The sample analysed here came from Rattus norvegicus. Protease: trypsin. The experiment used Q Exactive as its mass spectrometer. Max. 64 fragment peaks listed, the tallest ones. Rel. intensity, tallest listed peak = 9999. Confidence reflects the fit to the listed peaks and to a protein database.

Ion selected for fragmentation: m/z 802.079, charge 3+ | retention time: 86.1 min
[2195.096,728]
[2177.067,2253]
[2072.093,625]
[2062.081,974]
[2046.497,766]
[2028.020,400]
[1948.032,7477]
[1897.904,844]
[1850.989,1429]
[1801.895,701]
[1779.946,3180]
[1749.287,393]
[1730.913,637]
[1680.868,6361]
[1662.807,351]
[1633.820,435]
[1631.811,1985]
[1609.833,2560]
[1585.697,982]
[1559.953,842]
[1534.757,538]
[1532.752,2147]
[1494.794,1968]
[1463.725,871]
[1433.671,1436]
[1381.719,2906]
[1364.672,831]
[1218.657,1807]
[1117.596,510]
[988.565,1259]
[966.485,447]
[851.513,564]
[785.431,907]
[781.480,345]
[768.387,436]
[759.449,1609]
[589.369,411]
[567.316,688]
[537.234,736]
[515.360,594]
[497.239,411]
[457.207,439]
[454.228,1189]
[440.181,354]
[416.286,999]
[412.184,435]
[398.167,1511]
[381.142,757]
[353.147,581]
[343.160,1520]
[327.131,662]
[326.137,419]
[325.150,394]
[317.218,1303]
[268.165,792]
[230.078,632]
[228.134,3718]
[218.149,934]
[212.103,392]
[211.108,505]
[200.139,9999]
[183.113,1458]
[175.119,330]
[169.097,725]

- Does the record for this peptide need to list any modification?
  No modification to report.

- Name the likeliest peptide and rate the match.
  * NIDNPAVADIYTEHAHQVVVAK | 0.99

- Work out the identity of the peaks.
  internal PA = 169.097, a2 = 200.139, b2-NH3 = 211.108, internal NP = 212.103, y2 = 218.149, b2 = 228.134, internal DN = 230.078, internal PAV = 268.165, y3 = 317.218, b3-H2O = 325.150, b3-NH3 = 326.137, internal DNP = 327.131, b3 = 343.160, internal DNPA = 398.167, y4 = 416.286, b4-NH3 = 440.181, internal PAVAD = 454.228, b4 = 457.207, y5 = 515.360, b5-NH3 = 537.234, internal PAVADI = 567.316, y8 = 851.513, y9 = 988.565, y10 = 1117.596, y11 = 1218.657, y12-NH3 = 1364.672, y12 = 1381.719, y13 = 1494.794, y14 = 1609.833, y15 = 1680.868, y16 = 1779.946, y17 = 1850.989, y18 = 1948.032, y19 = 2062.081, y20 = 2177.067

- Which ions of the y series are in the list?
  y2, y3, y4, y5, y8, y9, y10, y11, y12, y13, y14, y15, y16, y17, y18, y19 and y20.

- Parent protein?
  WD repeat-containing protein 1 (Wdr1, Q5RKI0), residues 44 to 65.

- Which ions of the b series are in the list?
  b2, b3 and b4.